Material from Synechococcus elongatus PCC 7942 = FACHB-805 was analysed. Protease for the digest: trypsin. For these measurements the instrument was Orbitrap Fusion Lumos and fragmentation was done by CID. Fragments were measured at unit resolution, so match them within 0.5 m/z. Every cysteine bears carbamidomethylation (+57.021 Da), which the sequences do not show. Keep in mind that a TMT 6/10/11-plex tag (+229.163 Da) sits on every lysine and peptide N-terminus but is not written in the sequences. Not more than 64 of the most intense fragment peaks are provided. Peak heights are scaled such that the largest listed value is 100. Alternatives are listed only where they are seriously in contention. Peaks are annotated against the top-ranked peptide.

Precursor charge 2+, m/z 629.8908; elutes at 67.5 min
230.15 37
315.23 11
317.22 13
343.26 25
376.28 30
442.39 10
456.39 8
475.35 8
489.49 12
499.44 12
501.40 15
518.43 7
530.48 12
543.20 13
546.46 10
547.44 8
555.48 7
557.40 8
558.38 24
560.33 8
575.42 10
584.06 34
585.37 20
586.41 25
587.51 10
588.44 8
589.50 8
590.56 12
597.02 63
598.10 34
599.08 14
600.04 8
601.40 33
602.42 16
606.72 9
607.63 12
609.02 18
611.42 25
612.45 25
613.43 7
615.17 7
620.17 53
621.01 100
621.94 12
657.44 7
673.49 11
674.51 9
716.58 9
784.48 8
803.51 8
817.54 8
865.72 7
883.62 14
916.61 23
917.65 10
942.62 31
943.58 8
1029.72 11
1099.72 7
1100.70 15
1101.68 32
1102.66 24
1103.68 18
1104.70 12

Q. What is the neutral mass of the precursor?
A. From (m/z − 1.00728) × 2 we get 1257.767 Da.

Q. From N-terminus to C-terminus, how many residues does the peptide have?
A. It contains 7 residues.

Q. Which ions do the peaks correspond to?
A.
* 376.28 = y_1 +K
* 489.49 = y_2 +L
* 716.58 = y_4 +NL
* 942.62 = y_6 +PE
* 317.22 = b_1 +S
* 543.20 = b_3 +PE
* 657.44 = b_4 +N
* 883.62 = b_6 +LL
* 585.37 = y_3-NH3
* 865.72 = b_6-H2O
* 621.01 = precursor-H2O++
* 943.58 = y_6 isotope

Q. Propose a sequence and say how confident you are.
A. SPENLLK, 0.85 / LVTNPEK, 0.05
More than one sequence is compatible with the scan.

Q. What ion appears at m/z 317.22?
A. Identity of m/z 317.22: b_1 - the first residue (S), charge 1+.

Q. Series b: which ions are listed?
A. b1, b3, b4 and b6.